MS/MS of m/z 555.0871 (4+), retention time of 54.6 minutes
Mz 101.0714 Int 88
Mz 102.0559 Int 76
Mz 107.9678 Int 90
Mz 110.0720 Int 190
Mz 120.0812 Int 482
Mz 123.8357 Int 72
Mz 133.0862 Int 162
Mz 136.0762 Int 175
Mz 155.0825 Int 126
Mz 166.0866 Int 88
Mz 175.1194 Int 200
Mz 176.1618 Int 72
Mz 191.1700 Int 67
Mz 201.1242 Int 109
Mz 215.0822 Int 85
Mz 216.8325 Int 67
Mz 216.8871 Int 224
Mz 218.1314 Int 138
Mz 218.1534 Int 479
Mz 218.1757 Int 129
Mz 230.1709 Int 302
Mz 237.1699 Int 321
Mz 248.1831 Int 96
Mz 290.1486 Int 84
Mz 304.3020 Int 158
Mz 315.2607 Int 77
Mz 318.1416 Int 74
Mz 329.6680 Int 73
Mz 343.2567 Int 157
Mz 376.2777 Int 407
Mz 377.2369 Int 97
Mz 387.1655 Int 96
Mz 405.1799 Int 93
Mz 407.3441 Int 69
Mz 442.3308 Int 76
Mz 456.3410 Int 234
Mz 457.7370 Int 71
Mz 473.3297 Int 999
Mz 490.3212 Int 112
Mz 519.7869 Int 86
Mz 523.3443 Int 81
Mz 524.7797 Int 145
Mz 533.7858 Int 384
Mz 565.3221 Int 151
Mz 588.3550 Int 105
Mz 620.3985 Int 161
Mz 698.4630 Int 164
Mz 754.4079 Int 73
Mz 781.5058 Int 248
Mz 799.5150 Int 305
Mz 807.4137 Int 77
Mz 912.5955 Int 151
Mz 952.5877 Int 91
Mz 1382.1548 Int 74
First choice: (+229.16)-LLLETLPGYSLSLDPK(+229.16)
Confidence: secure
Mods: a TMT 6/10/11-plex tag on the N-terminus and a TMT 6/10/11-plex tag on K16; Elemental formula: C98[13C]8H175N19[15N]2O29; Calculated monoisotopic mass: 2216.3074 Da; Explained intensity: 42%; Bonds covered: 8 of 15; Precursor neutral mass: 2216.319 Da
Matched peaks:
  473.33 y2
  376.28 y1
  237.17 y2 2+
  799.52 b5
  230.17 whole tag
  781.51 b5-H2O
  456.34 b2
  136.08 imm Y
  698.46 b4
  343.26 b1
  912.60 b6
  588.36 y3
  405.18 internal PGYS
  315.26 a1
  102.06 imm E

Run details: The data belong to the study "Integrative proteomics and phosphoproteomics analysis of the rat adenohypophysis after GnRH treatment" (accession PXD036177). This one is from Rattus norvegicus. The sample: material: adenohypophysis; multiplexed conditions: negative control and GnRH (gonadorelin) treated. The peptides result from digestion with trypsin. Fragment spectra were generated by HCD and measured on Q Exactive HF.